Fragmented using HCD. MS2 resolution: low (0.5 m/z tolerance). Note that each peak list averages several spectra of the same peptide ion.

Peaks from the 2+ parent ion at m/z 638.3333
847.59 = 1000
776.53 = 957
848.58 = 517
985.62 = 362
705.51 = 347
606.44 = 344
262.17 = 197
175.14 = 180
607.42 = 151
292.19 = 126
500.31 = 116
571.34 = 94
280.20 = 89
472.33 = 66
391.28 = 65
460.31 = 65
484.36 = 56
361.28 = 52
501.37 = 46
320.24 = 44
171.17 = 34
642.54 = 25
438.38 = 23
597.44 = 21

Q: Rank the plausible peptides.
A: YQHAAVFVNAR
P(correct): 0.99

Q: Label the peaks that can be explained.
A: y1+ +R at 175.14 | y5+ at 606.44 | y6+ +V at 705.51 | y7+ +A at 776.53 | y8+ +A at 847.59 | b2+ +YQ at 292.19 | b4+ +HA at 500.31 | b5+ +A at 571.34 | a4+ at 472.33 | a6+ at 642.54 | b4+ isotope at 501.37 | y5+ isotope at 607.42 | y8+ isotope at 848.58

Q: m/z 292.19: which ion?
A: That peak, m/z 292.19, is b2+: the first 2 residues (YQ), charge 1+.

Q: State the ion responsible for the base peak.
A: The ion y8+ accounts for m/z 847.59: the last 8 residues (AAVFVNAR), charge 1+.